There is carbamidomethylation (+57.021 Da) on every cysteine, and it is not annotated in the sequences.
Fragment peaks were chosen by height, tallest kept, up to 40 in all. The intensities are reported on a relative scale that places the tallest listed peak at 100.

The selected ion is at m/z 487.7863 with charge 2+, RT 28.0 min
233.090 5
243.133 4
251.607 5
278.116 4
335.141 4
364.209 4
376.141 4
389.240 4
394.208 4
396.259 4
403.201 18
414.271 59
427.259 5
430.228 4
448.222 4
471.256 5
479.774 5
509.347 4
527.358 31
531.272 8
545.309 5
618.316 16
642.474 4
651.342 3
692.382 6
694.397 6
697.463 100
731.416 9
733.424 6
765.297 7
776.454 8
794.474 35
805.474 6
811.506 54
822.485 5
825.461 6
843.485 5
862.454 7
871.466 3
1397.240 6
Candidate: YNGLLPGLK 0.99
Precursor mass error: -1.7 ppm | Matched intensity: 61% | Bond coverage: 5 of 8 | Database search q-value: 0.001 | Precursor neutral mass: 973.558 Da | Order not fixed by the main ion series: P6-K9
Peak annotations: y4 = 414.271, y5 = 527.358, y7 = 697.463, y8 = 811.506, b2 = 278.116, b3 = 335.141, b4 = 448.222, y8-NH3 = 794.474

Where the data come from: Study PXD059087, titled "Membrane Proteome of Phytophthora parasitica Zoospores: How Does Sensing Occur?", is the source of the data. In terms of species, the sample is from Phytophthora nicotianae. Sample conditions: material: zoospore cell body membrane fraction; time: zoospore stage; medium: V8 liquid medium, then 2% water agar for 7 days, zoospores released in water; extract: membrane-enriched (Mem-PER), SDS-PAGE gel band in-gel tryptic digest. The protease here was trypsin. Instrument = timsTOF Pro.